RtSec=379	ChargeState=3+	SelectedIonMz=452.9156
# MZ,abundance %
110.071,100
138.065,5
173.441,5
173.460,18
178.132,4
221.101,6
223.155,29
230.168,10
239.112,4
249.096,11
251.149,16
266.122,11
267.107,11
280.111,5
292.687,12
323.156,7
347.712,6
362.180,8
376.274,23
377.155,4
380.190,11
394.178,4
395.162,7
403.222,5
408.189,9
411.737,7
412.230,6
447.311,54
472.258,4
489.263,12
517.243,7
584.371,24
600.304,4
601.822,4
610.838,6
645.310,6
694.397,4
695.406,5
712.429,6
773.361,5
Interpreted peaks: y1 (376.27) | y2 (447.31) | y3 (584.37) | y3^2 (292.69) | y4 (712.43) | b2 (251.15) | b3 (380.19) | b4 (517.24) | b5 (645.31) | b5^2 (323.16) | b6 (773.36) | y4-NH3 (695.41) | y5-NH3^2 (412.23) | y8-NH3^2 (601.82) | b3-H2O (362.18) | a2 (223.16) | internal EH-CO (239.11) | internal EH-H2O (249.10) | internal HQ (266.12) | internal EH (267.11) | internal EHQ-H2O (377.16) | internal HQQ (394.18) | internal EHQ (395.16) | Imm-H (110.07) | tag ion (230.17)
Possible peptides:
#1 HLEHQQHAK(tmt) (prob. 99%)
Modifications: a TMT 6/10/11-plex tag on K9
Formula: C56[13C]4H94N19[15N]O16
Monoisotopic mass: 1355.7261 Da
Intensity explained: 79%
Bonds covered: 7 of 8
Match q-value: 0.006
Protein's organism: Arabidopsis thaliana

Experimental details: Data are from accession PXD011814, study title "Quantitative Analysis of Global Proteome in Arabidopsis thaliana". Sample: Arabidopsis thaliana. Sample details: material: seedling. Protease: trypsin. Mass spectrometer: Q Exactive. Fragmentation method: HCD.